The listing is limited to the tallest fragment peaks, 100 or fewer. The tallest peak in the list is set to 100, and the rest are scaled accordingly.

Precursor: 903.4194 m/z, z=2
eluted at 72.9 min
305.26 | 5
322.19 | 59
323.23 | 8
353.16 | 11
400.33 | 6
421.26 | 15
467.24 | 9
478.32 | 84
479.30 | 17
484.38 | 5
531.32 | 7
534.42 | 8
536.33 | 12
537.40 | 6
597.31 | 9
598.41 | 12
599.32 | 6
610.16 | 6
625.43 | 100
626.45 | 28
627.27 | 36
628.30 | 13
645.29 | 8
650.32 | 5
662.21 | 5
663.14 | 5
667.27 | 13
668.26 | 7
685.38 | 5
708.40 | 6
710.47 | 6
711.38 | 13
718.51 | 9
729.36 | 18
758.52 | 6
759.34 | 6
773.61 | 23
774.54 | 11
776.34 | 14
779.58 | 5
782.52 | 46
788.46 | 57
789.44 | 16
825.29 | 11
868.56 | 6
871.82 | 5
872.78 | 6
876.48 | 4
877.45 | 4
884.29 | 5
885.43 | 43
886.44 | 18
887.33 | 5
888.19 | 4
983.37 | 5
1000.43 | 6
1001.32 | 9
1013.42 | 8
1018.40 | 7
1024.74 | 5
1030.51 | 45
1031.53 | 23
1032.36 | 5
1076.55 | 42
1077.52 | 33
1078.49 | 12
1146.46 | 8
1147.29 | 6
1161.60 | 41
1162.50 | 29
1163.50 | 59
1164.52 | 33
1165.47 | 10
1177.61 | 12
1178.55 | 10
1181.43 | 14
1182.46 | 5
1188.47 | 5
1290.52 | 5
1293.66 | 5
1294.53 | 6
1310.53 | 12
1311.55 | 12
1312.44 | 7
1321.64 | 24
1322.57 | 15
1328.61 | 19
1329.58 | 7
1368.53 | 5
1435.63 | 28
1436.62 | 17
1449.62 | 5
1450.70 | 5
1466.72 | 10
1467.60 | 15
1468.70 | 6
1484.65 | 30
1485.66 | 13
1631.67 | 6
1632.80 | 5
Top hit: ELQNC[Carbamidomethyl]MQNYFGVFR
Estimated probability: 0.99
Modifications: carbamidomethylation on C5; Formula: C79H116N22O23S2; Monoisotopic mass: 1804.8025 Da; Mass error: +12.0 ppm; Intensity explained: 69%; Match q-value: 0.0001; Measured neutral mass: 1804.824 Da; Stretches of unproven order: E1-L2, Q7-N8
Fragment assignments: 625.43: y5, 478.32: y4, 1163.50: b9-H2O, 322.19: y2, 788.46: y6, 782.52: y12++, 1030.51: y8, 885.43: y7-NH3, 1161.60: y9, 627.27: b5-H2O, 1164.52: b9-H2O isotope, 1484.65: b12, 1162.50: y9 isotope, 626.45: y5 isotope, 1435.63: y11, 1321.64: y10, 1031.53: y8 isotope, 1328.61: b10, 479.30: y4 isotope, 1436.62: y11 isotope, 789.44: y6 isotope, 1322.57: y10 isotope, 1467.60: b12-NH3, 421.26: y3, 1181.43: b9, 776.34: b6, 1485.66: b12 isotope, 1311.55: b10-NH3, 1310.53: b10-H2O, 353.16: b3-H2O, 1466.72: b12-H2O, 467.24: b4-H2O, 718.51: y11++, 645.29: b5, 1312.44: b10-NH3 isotope, 1329.58: b10 isotope, 1018.40: b8, 1468.70: b12-NH3 isotope, 759.34: b6-NH3, 1000.43: b8-H2O, 1631.67: b13, 1182.46: b9 isotope, 305.26: y2-NH3, 1632.80: b13 isotope, 1368.53: b11-NH3, 876.48: a7

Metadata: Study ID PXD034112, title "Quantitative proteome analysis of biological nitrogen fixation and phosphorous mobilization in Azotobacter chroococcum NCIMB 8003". Experimental condition: organism: Azotobacter chroococcum; strain: NCIMB 8003; material: cells. Digestion: trypsin. Which instrument and fragmentation? Orbitrap Fusion and CID. Fragment masses are of low resolution, good to about 0.5 m/z.